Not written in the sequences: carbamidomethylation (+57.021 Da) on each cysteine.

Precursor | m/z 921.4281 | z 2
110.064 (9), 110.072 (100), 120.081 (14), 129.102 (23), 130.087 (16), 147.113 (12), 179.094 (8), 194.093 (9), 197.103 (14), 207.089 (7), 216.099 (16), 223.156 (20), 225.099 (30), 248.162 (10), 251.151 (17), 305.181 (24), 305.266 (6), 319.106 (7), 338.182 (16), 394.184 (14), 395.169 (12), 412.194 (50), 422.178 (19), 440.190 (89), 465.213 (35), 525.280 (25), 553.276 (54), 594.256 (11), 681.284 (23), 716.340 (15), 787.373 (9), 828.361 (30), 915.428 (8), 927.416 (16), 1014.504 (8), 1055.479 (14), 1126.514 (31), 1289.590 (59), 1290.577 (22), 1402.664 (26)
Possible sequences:
#1 TNSHIYAQVFSECGTK | very strong
Modifications: only the fixed ones
Molecular formula: C79H120N22O27S
Monoisotopic mass: 1840.8414 Da
Error: +0.1 ppm
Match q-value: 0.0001
Protein match: Large ribosomal subunit protein uL18 (rplR, Q0K635)
Protein positions: 32-47
Species: Cupriavidus necator
Stretches of unproven order: T1-N2, S3-H4
Peaks accounted for:
- y1+, 147.11
- y2+, 248.16
- y3+, 305.18
- y4+, 465.21
- y5+, 594.26
- y6+, 681.28
- y7+, 828.36
- y8+, 927.42
- y9+, 1055.48
- y10+, 1126.51
- y11+, 1289.59
- y12+, 1402.66
- b2+, 216.10
- b4+, 440.19
- b5+, 553.28
- b6+, 716.34
- b7+, 787.37
- b8+, 915.43
- b9+, 1014.50
- y1-H2O+, 129.10
- y1-NH3+, 130.09
- b4-H2O+, 422.18
- a4+, 412.19
- a5+, 525.28
- int. SH-CO, 197.10
- int. SH-H2O, 207.09
- int. HI-CO, 223.16
- int. SH, 225.10
- int. HI, 251.15
- int. CGT, 319.11
- int. SHI, 338.18
- imm(H), 110.07
- imm(F), 120.08

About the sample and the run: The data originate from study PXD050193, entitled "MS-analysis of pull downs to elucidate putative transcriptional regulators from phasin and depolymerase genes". The analysed material came from Cupriavidus necator H16. Sample details: strain: Re2058/pCB113 (derived from H16); material: promoter pull-down eluate from crude protein extract; medium: mineral salts medium with canola oil and urea; treatment: promoter DNA pull-down. Proteolysis: trypsin. These spectra were measured on Q Exactive HF. Multiply charged fragments may be listed at their singly charged m/z, since the data were charge-deconvoluted.